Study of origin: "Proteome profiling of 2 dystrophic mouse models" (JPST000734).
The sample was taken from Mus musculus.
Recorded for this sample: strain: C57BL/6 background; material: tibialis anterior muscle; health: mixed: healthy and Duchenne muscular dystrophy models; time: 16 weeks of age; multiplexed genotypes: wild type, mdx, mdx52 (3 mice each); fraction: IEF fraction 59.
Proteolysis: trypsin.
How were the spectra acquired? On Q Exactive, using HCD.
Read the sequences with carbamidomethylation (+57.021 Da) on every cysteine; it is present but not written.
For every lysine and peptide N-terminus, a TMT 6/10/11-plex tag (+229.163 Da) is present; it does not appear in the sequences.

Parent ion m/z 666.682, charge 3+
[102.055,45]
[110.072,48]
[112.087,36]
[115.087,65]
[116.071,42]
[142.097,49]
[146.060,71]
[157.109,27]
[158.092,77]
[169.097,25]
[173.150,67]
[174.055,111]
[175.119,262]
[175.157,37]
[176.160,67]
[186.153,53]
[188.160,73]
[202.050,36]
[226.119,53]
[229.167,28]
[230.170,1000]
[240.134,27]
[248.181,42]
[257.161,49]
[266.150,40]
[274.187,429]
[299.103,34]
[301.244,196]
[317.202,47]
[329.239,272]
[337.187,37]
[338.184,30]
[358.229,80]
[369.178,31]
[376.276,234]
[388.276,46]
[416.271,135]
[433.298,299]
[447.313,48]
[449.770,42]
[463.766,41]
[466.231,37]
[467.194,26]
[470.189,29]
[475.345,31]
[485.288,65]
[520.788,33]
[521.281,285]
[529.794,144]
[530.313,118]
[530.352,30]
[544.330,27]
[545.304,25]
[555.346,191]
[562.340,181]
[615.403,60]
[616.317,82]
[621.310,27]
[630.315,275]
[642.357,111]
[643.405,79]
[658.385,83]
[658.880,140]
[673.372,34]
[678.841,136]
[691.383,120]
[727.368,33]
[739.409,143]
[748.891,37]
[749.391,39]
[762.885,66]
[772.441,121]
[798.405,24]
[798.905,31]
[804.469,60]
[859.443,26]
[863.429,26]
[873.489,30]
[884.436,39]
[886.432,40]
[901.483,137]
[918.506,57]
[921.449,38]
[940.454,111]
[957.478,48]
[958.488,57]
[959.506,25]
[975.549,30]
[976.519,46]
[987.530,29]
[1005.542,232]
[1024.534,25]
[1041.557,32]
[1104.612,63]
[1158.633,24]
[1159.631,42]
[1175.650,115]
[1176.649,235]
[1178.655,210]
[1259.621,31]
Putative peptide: SVRPQEDW[Dioxidation]PPAAEVR
ID confidence: fairly high, 90%
Not ruled out: none close
Mods: dioxidation on W8; Chemical formula: C84[13C]4H137N24[15N]O28; Share of listed intensity explained: 44%; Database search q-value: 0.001; Protein: Dystonin (Dst, Q91ZU6); Organism: Mus musculus; Order taken from the database: R3-E6
Peak assignments: 102.055 -> imm. E | 112.087 -> imm. R-NH3 | 157.109 -> y1-H2O+ | 158.092 -> y1-NH3+ | 175.119 -> y1+ | 230.170 -> intact tag | 240.134 -> int PAA | 257.161 -> y2-NH3+ | 266.150 -> int PPA | 274.187 -> y2+ | 317.202 -> b1+ | 337.187 -> int PPAA | 369.178 -> int PAAE | 388.276 -> a2+ | 416.271 -> b2+ | 463.766 -> b6++ | 466.231 -> int PPAAE | 470.189 -> int PQED | 521.281 -> b7++ | 545.304 -> y5+ | 555.346 -> b3-NH3+ | 621.310 -> b8-H2O++ | 630.315 -> b8++ | 642.357 -> y6+ | 678.841 -> b9++ | 727.368 -> b10++ | 739.409 -> y7+ | 762.885 -> b11++ | 798.405 -> b12++ | 798.905 -> b12++ iso1 | 940.454 -> y8-NH3+ | 957.478 -> y8+ | 958.488 -> y8+ iso1 | 1024.534 -> b7-NH3+ | 1041.557 -> b7+ | 1259.621 -> b8+